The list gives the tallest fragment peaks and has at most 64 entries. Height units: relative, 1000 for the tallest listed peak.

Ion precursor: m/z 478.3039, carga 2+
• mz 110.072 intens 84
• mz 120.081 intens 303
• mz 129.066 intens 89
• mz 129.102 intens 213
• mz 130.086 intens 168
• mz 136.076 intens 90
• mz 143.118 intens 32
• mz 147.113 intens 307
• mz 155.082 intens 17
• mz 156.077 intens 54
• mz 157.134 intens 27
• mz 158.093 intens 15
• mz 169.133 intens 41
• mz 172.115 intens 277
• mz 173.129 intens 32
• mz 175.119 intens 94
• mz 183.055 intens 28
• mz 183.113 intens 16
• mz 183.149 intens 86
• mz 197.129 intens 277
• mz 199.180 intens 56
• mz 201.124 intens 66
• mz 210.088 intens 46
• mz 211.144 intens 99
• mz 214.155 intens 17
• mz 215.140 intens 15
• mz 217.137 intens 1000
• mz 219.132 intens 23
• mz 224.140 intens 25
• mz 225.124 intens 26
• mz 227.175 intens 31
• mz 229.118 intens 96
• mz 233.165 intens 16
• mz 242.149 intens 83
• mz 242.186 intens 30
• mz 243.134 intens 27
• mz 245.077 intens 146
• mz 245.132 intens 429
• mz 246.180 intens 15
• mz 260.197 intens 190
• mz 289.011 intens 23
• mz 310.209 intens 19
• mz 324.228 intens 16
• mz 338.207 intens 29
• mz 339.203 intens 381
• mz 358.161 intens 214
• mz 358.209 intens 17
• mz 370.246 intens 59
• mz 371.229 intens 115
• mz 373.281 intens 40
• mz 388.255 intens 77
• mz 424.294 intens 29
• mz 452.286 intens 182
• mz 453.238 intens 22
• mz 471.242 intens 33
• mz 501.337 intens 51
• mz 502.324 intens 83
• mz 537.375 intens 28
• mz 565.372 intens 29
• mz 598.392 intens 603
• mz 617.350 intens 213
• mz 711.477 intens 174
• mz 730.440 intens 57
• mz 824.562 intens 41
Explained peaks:
m/z 129.102: y1-H2O
m/z 130.086: y1-NH3
m/z 147.113: y1
m/z 183.149: internal-LP-CO
m/z 199.180: internal-LL-CO
m/z 211.144: internal-LP
m/z 214.155: internal-LQ-CO
m/z 217.137: a2
m/z 227.175: internal-LL
m/z 242.149: internal-LQ
m/z 242.186: y2-H2O
m/z 245.132: b2
m/z 260.197: y2
m/z 324.228: internal-LLP
m/z 339.203: internal-PLQ
m/z 370.246: y3-H2O
m/z 371.229: y3-NH3
m/z 388.255: y3
m/z 452.286: internal-LPLQ
m/z 501.337: y4
m/z 598.392: y5
m/z 711.477: y6
m/z 824.562: y7
Proposed sequence: MLLPLQLK
Confidence: 99%
Modifications: none
Theoretical neutral mass: 954.5936 Da
Precursor mass error: -0.4 ppm
Intensity explained: 61%
Bond coverage: 7 of 7
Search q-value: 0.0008
Protein match: Uncharacterized protein LOC118266184 (LOC118266184, A0A9R0CZU9)
Position in protein: 28-35
Taxon: Spodoptera frugiperda

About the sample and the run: Species in the dataset: Spodoptera frugiperda and Trichoplusia ni. Recorded for this sample: strain: Sf21; material: cells; extract: tryptic peptides, high pH reversed-phase prefractionated; method: MaxQuant Andromeda peak list, HCD FTMS. The sample was digested using trypsin. Fragment peaks have been charge-reduced to 1+ wherever their charge could be determined.